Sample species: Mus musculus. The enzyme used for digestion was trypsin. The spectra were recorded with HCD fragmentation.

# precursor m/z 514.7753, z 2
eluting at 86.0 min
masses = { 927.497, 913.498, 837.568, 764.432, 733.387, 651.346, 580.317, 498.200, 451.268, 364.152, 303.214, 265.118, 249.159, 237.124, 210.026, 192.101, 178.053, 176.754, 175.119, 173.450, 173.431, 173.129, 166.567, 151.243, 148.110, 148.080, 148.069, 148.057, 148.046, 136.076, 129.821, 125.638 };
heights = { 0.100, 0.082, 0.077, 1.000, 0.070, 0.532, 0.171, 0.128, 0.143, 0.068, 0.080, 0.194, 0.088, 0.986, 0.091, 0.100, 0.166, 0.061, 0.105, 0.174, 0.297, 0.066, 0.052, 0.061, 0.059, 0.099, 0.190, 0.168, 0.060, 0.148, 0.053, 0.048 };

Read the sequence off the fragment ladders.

Precursor: m/z 514.7753; charge: 2+; neutral mass: 1027.536 Da.

From a start of water plus a proton (19.018), the y ions read from the C-terminal end:
y1 175.119: +156.101 = R
y3 451.268: +276.149 = a gap that may be L/I + Y (this step gives no order)
y4 580.317: +129.049 = E
y5 651.346: +71.029 = A
y6 764.432: +113.086 = L/I
y7 927.497: +163.065 = Y
From the final y ion to the full peptide (MH+): 101.05 = T

These singly charged ions give only part of the sequence: TYLAE[276.149 Da]R. Read L as L or I.

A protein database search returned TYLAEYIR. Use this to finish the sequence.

- YI: calculated 276.147, observed 276.149
The peptide's calculated mass is 1027.534 Da.

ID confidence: 0.99
Explained peaks: 764.432: y6, 237.124: a2, 651.346: y5, 265.118: b2, 580.317: y4, 136.076: imm Y, 451.268: y3, 175.119: y1, 927.497: y7, 364.152: internal-AEY